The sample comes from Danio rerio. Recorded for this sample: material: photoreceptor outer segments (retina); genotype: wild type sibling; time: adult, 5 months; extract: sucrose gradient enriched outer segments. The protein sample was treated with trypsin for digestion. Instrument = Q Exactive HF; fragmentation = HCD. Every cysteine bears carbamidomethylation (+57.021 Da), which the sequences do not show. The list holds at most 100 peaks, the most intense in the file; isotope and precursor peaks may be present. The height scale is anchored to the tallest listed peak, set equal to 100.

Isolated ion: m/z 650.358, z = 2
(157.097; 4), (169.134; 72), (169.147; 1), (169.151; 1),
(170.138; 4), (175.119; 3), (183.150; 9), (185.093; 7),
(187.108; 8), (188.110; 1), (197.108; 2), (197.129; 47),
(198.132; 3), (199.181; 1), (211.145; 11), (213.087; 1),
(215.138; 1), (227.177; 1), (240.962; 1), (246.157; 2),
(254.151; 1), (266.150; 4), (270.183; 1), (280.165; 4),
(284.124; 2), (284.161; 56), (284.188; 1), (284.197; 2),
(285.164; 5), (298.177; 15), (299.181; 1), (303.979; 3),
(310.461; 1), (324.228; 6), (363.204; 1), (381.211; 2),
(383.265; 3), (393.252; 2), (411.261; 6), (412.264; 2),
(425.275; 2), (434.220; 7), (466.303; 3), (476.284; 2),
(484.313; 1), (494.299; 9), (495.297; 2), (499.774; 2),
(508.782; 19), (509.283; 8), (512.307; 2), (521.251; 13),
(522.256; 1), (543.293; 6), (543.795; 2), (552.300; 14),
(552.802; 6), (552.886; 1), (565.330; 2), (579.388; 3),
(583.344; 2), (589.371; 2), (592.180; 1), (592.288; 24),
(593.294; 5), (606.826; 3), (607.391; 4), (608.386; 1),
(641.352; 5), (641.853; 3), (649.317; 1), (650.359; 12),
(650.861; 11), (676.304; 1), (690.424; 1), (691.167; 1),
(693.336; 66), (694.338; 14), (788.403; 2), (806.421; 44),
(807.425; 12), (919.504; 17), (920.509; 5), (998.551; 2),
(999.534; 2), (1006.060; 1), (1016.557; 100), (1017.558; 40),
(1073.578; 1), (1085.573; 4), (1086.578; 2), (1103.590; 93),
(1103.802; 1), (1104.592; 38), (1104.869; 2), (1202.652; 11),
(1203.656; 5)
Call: PVSPLLTASGMAR 0.99
Molecular formula: C56H98N16O17S
Calculated mass: 1298.7017 Da
Matched intensity: 95%
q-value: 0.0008
Residues the ladder does not order: G10-M11
Fragment ions: 1016.56: y10; 1103.59: y11; 169.13: a2; 693.34: y7; 284.16: b3; 197.13: b2; 806.42: y8; 1017.56: y10 iso1; 1104.59: y11 iso1; 592.29: y6; 508.78: y10 2+; 919.50: y9; 298.18: int(SPL); 552.30: y11 2+; 694.34: y7 iso1; 521.25: y5; 650.36: prec 2+; 807.43: y8 iso1; 650.86: prec 2+ iso1; 211.15: int(PL); 1202.65: y12; 494.30: b5; 183.15: int(PL-CO); 509.28: y10 2+ iso1; 187.11: int(VS); 185.09: int(SP); 434.22: y4; 411.26: int(SPLL); 324.23: int(PLL); 543.29: y11-H2O 2+; 552.80: y11 2+ iso1; 1203.66: y12 iso1; 593.29: y6 iso1; 641.35: prec-H2O 2+; 285.16: b3 iso1; 920.51: y9 iso1; 157.10: int(SP-CO); 266.15: b3-H2O; 280.17: int(SPL-H2O); 170.14: a2 iso1; 1085.57: y11-H2O; 641.85: prec-H2O 2+ iso1; 466.30: a5; 175.12: y1; 198.13: b2 iso1; 543.80: y11-H2O 2+ iso1; 999.53: y10-NH3; 425.28: int(PLLT); 499.77: y10-H2O 2+; 246.16: y2; 476.28: b5-H2O; 788.40: y8-H2O; 1086.58: y11-H2O iso1; 583.34: int(PLLTAS); 381.21: b4; 998.55: y10-H2O; 412.26: int(SPLL) iso1; 589.37: b6-H2O; 522.26: y5 iso1; 363.20: b4-H2O; 690.42: b7-H2O; 299.18: int(SPL) iso1; 199.18: int(LL-CO); 676.30: y7-NH3; 227.18: int(LL); 188.11: int(VS) iso1; 215.14: int(LT)